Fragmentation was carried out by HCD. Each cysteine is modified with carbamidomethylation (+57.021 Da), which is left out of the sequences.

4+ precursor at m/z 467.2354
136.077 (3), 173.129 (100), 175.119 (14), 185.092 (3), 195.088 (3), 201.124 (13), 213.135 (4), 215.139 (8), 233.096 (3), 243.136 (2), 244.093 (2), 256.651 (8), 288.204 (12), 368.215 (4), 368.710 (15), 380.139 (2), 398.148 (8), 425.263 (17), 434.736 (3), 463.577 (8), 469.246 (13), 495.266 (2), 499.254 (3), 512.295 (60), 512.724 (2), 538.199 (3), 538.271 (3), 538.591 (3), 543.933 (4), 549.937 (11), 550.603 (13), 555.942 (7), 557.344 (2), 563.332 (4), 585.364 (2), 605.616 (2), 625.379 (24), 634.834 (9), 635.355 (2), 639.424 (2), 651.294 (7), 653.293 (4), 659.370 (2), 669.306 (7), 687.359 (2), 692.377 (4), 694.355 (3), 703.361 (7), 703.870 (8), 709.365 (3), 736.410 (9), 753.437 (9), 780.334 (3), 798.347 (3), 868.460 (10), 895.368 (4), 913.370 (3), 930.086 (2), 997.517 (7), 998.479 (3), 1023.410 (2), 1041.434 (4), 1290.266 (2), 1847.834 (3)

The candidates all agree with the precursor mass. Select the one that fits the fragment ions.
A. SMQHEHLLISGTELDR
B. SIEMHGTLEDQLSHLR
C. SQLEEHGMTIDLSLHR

Candidate B. Matches among the b and y ions: 1 for A, 16 for B and 6 for C.

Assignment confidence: high
Annotated peaks: 173.129 is a_2, 175.119 is y_1, 195.088 is int. HG, 201.124 is b_2, 213.135 is y_3++, 215.139 is int. TL, 243.136 is int. IE, 244.093 is int. DQ, 256.651 is y_4++, 288.204 is y_2, 368.215 is y_6-H2O++, 368.710 is y_6-NH3++, 380.139 is int. EMH-H2O, 398.148 is int. EMH, 425.263 is y_3, 434.736 is y_7++, 469.246 is y_12+++, 495.266 is y_4-NH3, 499.254 is y_8++, 512.295 is y_4, 555.942 is y_14+++, 625.379 is y_5, 634.834 is y_11++, 669.306 is b_12-NH3++, 694.355 is y_12-H2O++, 703.361 is y_12++, 736.410 is y_6-NH3, 753.437 is y_6, 868.460 is y_7